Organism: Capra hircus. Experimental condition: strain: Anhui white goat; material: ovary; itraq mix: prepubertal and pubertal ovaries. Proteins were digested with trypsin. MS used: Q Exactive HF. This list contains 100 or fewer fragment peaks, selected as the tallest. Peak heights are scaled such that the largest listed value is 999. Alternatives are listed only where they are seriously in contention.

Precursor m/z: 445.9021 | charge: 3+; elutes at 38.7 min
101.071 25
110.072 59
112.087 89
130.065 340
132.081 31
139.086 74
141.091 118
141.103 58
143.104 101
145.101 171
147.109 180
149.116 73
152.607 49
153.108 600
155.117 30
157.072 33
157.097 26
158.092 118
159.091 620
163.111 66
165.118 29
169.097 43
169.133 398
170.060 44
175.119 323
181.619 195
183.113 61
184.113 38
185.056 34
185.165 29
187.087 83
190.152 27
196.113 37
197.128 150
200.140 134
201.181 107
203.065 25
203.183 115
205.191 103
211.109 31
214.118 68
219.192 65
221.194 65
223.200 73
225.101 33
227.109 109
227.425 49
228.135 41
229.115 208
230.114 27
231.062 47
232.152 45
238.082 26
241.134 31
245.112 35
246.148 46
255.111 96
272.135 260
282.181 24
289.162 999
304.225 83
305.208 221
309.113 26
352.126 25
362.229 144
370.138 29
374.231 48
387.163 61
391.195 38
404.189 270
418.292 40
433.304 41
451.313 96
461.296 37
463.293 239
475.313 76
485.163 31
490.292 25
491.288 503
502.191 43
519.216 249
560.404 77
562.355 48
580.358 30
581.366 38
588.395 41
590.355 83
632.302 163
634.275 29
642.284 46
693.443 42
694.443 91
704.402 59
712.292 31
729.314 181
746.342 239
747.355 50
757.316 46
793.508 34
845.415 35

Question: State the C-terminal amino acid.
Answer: R (arginine).

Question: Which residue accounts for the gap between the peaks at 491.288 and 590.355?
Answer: Gap: 99.067 | Match: valine (V) | Residue mass: 99.068

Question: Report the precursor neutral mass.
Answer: In daltons, 1334.684, from (m/z − 1.00728) × 3.

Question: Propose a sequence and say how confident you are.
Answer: {"(+304.21)-WVNLDN(+0.98)NR": "almost certain, 99%"}

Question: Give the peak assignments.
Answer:
y2: 289.162
imm. W: 159.091
b1: 491.288
y1: 175.119
y3: 404.189
y2-NH3: 272.135
y4: 519.216
a1: 463.293
y6: 746.342
y6-NH3: 729.314
y5: 632.302
internal NL-CO: 200.140
y1-NH3: 158.092
imm. R-NH3: 112.087
b2: 590.355
internal VN: 214.118
y3-NH3: 387.163
b3: 704.402
internal DN(+0.98): 231.062
y4-NH3: 502.191
internal NL: 228.135
y7: 845.415
internal DN(+0.98)-CO: 203.065

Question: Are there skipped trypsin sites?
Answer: Zero missed sites.

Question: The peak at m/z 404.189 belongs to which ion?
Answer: What appears at m/z 404.189 is y3, namely the last 3 residues (NNR), charge 1+.

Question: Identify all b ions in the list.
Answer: b1, b2 and b3.

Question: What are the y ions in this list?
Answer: y1, y2, y3, y4, y5, y6 and y7.